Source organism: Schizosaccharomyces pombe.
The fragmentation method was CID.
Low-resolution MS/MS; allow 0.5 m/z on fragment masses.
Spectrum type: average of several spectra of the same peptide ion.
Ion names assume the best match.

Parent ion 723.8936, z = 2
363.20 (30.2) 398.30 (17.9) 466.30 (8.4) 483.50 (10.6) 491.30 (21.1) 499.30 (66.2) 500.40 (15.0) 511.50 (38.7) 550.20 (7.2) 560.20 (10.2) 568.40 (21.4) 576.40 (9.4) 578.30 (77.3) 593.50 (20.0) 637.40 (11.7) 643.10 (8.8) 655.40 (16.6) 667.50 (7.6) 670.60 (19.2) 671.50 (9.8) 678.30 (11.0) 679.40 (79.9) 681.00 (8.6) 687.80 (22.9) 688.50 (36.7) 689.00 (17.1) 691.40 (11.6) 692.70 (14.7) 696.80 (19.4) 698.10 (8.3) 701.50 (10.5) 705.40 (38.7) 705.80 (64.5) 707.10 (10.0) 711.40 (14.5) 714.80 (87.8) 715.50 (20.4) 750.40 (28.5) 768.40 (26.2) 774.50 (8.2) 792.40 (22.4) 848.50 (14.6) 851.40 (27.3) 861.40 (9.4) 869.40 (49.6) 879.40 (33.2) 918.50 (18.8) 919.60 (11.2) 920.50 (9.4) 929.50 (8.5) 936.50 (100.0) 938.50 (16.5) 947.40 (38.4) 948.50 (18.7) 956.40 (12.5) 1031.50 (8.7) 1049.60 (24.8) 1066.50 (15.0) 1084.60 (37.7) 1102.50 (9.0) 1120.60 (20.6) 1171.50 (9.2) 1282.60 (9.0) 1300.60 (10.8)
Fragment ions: {"363.20": "y3 +SEK", "491.30": "y4 +Q", "578.30": "y5 +S", "679.40": "y6 +T", "792.40": "y7 +L", "879.40": "y8 +S", "936.50": "y9 +G", "1049.60": "y10 +L", "1120.60": "y11 +A", "688.50": "y14^2 +AAI", "398.30": "b5", "511.50": "b6 +L", "568.40": "b7 +G", "655.40": "b8 +S", "768.40": "b9 +L", "869.40": "b10 +T", "1084.60": "b12 +SQ", "1171.50": "b13 +S", "1300.60": "b14 +E", "861.40": "y8-H2O", "918.50": "y9-H2O", "550.20": "b7-H2O", "637.40": "b8-H2O", "750.40": "b9-H2O", "938.50": "b11-H2O", "1282.60": "b14-H2O", "714.80": "precursor-H2O^2", "919.60": "y9-H2O iso1"}
Leading candidate: AAAIALGSLTSQSEK 0.99
Modified residues: none
Calculated mass: 1445.7726 Da
Intensity explained: 58%
Taxon: Schizosaccharomyces pombe
Residues the ladder does not order: A2-I4